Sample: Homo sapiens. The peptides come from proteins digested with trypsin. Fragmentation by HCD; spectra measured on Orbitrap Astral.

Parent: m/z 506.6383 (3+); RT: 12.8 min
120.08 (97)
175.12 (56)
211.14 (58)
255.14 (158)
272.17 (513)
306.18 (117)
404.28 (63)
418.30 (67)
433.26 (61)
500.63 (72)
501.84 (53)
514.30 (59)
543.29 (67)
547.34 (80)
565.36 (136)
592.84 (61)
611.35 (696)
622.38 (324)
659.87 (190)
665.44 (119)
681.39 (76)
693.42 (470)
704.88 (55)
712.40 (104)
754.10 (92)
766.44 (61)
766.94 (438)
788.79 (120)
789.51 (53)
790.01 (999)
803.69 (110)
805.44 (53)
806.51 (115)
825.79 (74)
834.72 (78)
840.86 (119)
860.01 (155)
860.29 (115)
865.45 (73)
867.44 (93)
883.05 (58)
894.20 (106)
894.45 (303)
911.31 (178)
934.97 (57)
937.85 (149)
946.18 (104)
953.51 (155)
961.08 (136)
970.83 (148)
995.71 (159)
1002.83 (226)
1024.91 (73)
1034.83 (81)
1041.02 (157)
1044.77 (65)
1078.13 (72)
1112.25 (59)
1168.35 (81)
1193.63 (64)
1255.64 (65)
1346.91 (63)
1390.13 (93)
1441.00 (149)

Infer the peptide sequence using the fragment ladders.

The precursor at m/z 506.6383 with charge 3+ has a neutral mass of 1516.893 Da.

Reading the y ions from the C-terminus, with water plus a proton (19.018) as the start:
y1 175.12: +156.10 = R
y2 272.17: +97.05 = P
y4 514.30: +242.13 = possibly E + L/I (order not shown)
y5 611.35: +97.05 = P
y6 712.40: +101.05 = T
From the last y ion to the intact peptide (MH+): 805.50 = a gap, not read here

Starting from a proton (1.007), the b series reads from the N-terminus:
b1 418.30: +417.29 = L/I with the terminal +304.21
b2 565.36: +147.06 = F
b3 622.38: +57.02 = G
b4 693.42: +71.04 = A
b5 806.51: +113.09 = L/I

So far the sequence reads (+304.21)-LFGALTP[gap 242.13]PR, with masses in place of the unread parts. Any L could be I.

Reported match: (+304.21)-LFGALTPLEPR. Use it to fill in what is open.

The gap of 242.13 is LE, calculated 242.127.
The whole peptide comes to 1516.894 Da, against 1516.893 measured.

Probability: 0.99
Fragment ions: 120.08 -> imm. F, 175.12 -> y1, 255.14 -> y2-NH3, 272.17 -> y2, 306.18 -> y5^2, 418.30 -> b1, 500.63 -> precursor-H2O^3, 514.30 -> y4, 565.36 -> b2, 611.35 -> y5, 622.38 -> b3, 693.42 -> b4, 712.40 -> y6, 806.51 -> b5